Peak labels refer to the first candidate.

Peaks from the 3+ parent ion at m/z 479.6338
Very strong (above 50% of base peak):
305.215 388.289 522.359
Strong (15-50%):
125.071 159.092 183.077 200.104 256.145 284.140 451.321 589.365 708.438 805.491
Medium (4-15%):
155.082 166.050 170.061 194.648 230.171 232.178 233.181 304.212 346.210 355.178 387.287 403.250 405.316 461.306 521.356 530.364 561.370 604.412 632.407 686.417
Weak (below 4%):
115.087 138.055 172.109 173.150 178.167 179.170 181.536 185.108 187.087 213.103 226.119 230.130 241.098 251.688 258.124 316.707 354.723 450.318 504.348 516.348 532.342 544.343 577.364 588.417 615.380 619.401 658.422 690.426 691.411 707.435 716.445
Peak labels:
  451.321 y1
  522.359 y2
  708.438 y3
  354.723 y3++
  805.491 y4
  403.250 y4++
  619.401 y5++
  200.104 b2
  632.407 b3
  316.707 b3++
  504.348 y2-H2O
  690.426 y3-H2O
  691.411 y3-NH3
  346.210 y3-NH3++
  183.077 b2-NH3
  615.380 b3-NH3
  172.109 a2
  604.412 a3
  230.130 internal WA-CO
  256.145 internal PW-CO
  258.124 internal WA
  284.140 internal PW
  355.178 internal PWA
  530.364 internal K[+304.2071]P
  561.370 internal QK[+304.2071]
  658.422 internal QK[+304.2071]P
  716.445 internal K[+304.2071]PW
  159.092 imm W
  305.215 cleaved tag
Likeliest peptide: AQK[+304.2071]PWAK[+304.2071] (confident)
Modified residues: a TMTpro tag on K3 and a TMTpro tag on K7 | Elemental formula: C55[13C]14H111N13[15N]4O15 | Monoisotopic mass: 1435.8797 Da | Backbone bonds with an ion: 5 of 6 | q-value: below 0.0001

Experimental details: The sample was sourced from Mus musculus. Cortex synaptic (Triton-insoluble) fraction; urea/thiourea extraction, barocycler trypsin digestion, TMTpro 16plex labelling, high-pH reversed-phase fractionation with concatenation; nanoLC C18 on Orbitrap Eclipse with FAIMS (CV -45/-60/-75), HCD MS2. Sample conditions: strain: Ts65Dn x B6C3F1 offspring; material: cerebral cortex synaptic fraction; extract: Triton-insoluble synaptic fraction. The peptides come from proteins digested with trypsin.